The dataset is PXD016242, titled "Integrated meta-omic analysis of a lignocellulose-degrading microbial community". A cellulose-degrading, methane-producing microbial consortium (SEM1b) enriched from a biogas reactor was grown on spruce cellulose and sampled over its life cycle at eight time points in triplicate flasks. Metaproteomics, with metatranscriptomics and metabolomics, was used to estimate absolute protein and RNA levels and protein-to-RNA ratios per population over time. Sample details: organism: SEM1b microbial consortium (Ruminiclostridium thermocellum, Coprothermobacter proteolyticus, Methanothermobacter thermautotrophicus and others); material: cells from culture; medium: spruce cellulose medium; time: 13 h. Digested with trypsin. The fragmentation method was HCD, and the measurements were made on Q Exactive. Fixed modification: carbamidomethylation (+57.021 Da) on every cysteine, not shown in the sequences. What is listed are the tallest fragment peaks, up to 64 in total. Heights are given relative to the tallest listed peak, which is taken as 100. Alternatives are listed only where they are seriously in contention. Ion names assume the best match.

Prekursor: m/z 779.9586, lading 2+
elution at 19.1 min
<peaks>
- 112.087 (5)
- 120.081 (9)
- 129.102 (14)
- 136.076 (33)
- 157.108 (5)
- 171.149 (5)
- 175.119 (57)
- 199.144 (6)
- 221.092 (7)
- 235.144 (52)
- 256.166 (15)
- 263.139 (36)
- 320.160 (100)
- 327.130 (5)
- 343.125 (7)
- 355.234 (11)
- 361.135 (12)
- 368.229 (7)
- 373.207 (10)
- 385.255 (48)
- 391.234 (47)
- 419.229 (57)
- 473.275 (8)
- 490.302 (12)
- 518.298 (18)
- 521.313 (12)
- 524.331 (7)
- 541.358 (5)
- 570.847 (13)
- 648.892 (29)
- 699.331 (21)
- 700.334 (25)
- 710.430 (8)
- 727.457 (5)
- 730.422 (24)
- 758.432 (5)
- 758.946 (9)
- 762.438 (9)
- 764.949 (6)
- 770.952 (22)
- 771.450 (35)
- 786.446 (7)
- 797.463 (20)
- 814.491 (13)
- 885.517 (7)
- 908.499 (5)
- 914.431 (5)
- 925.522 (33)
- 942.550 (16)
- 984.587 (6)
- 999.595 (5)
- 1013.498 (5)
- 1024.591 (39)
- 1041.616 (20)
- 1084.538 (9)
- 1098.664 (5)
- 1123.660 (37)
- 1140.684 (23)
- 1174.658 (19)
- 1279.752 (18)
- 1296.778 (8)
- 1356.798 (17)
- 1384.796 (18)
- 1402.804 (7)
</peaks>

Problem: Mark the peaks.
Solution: b3 = 320.160; y1 = 175.119; b4 = 419.229; a2 = 235.144; y3 = 385.255; a4 = 391.234; y9-NH3 = 1024.591; y10-NH3 = 1123.660; b2 = 263.139; p-NH3++ = 771.450; imm Y = 136.076; y8-NH3 = 925.522; y12++ = 648.892; y13++ = 730.422; y10 = 1140.684; p-H2O++ = 770.952; y9 = 1041.616; y7-NH3 = 797.463; b11 = 1174.658; b5 = 518.298; y12-NH3 = 1279.752; b13 = 1384.796; a13 = 1356.798; y8 = 942.550; internal GVV = 256.166; y10++ = 570.847; y7 = 814.491; a5 = 490.302; y9++ = 521.313; internal GVVV = 355.234; y6-NH3 = 710.430; y12 = 1296.778; y3-NH3 = 368.229; internal YG = 221.092; y4-NH3 = 524.331; internal VV = 199.144; internal VV-CO = 171.149; y1-H2O = 157.108; y4 = 541.358; imm R-NH3 = 112.087; y6 = 727.457

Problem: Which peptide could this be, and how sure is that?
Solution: VYGVVVQSSVRPLR
Probability: 99%

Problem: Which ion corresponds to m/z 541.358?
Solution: m/z 541.358 is assigned as y4, that is, the last 4 residues (RPLR), charge 1+.

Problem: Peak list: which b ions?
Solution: b2, b3, b4, b5, b11 and b13.